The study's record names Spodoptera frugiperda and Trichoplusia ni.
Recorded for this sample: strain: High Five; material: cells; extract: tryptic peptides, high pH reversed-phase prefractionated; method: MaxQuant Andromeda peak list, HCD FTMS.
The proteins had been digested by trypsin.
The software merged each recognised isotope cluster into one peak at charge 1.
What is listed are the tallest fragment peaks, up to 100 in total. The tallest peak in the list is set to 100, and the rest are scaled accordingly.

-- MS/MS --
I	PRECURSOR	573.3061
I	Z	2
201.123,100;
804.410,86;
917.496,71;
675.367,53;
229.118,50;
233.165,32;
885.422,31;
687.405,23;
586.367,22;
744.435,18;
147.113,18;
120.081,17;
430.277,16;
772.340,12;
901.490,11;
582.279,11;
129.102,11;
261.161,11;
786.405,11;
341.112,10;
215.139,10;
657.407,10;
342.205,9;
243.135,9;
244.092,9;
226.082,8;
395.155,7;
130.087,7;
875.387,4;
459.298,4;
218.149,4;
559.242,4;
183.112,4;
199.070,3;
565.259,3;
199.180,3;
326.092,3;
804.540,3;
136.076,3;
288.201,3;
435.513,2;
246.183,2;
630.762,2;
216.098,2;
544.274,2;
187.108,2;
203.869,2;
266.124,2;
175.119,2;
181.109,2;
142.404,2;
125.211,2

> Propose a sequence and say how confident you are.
{"DLLESENVVK": 0.99}

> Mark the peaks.
y1-H2O 129.102, y1-NH3 130.087, y1 147.113, a2 201.123, int. LE-CO 215.139, int. EN-CO 216.098, int. EN-H2O 226.082, b2 229.118, int. LE 243.135, int. EN 244.092, y2 246.183, b3 342.205, y4 459.298, y6 675.367, y7-H2O 786.405, y7 804.410, y8 917.496

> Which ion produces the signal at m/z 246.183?
For m/z 246.183, the assignment is y2: the last 2 residues (VK), charge 1+.

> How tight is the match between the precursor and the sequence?
Computed m/z 573.3061, giving +0.1 ppm error.